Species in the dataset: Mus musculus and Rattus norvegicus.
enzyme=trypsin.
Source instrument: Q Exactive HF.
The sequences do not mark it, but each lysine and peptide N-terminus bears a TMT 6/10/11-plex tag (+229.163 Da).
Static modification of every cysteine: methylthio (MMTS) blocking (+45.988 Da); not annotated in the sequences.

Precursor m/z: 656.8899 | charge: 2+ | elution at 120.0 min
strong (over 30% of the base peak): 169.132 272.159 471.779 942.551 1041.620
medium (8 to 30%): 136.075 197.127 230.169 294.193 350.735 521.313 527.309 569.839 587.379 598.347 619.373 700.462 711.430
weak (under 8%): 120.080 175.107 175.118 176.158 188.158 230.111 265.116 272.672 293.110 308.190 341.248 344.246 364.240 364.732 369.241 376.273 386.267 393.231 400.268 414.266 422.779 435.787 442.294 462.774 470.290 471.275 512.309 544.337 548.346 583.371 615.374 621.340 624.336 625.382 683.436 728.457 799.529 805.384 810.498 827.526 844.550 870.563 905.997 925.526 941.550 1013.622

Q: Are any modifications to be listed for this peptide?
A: No modifications to list.

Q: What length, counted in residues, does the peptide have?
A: Residues: 11.

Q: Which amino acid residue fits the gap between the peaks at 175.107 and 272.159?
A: With a residue mass of 97.053, proline (P) matches the gap of 97.052.

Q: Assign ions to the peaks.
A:
175.107  y2
272.159  y3
386.267  b1
544.337  b3
615.374  b4
728.457  b5
364.732  b5^2+
827.526  b6
414.266  b6^2+
942.551  b7
471.779  b7^2+
1041.620  b8
521.313  b8^2+
569.839  b9^2+
619.373  b10^2+
470.290  b2-NH3
527.309  b3-NH3
598.347  b4-NH3
711.430  b5-NH3
810.498  b6-NH3
925.526  b7-NH3
462.774  b7-H2O^2+
512.309  b8-H2O^2+
587.379  a4
700.462  a5
799.529  a6
1013.622  a8
169.132  int(VP-CO)
197.127  int(VP)
230.111  int(TGA)
230.169  cleaved tag

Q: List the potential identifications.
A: RTGAIVDVPVG (0.99)

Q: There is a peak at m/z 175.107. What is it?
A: The m/z 175.107 peak is y2, meaning the last 2 residues (VG), charge 1+.

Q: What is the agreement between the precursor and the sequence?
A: The calculated m/z equals 656.8929; accordingly, the error equals -4.6 ppm.

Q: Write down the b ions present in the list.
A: b1, b3, b4, b5, b6, b7, b8, b9 and b10.

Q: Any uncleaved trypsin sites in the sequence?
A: 1 found, after R1.